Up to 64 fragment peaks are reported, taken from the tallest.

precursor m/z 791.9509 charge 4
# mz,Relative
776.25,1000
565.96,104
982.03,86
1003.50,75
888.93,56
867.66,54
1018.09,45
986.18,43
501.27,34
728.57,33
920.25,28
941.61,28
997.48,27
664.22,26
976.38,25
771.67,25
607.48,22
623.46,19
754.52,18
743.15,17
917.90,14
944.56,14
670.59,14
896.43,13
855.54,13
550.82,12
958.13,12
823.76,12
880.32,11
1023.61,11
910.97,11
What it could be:
  (tmt)-GVDLEK(tmt)LLEM(ox)STEDFVK(tmt)LAPAR - 99%
Formula: C133[13C]12H241N30[15N]3O42S
Theoretical neutral mass: 3163.7771 Da
Matched intensity: 22%
Backbone bonds with an ion: 5 of 21
Protein's organism: Saccharomyces cerevisiae
Peak annotations:
501.27	b3
565.96	y8 2+
607.48	b7 2+
664.22	b8 2+
728.57	b9 2+
867.66	y6-NH3
888.93	y19 3+
920.25	y14 2+
976.38	y15 2+
1018.09	b14 2+

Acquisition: The sample was taken from Saccharomyces cerevisiae. Experimental condition: run type: fraction series; method: TMT 2-plex, multinotch SPS-MS3, Orbitrap Fusion; fraction: super-fraction 11. The fragment scans are low resolution (about ±0.5 m/z).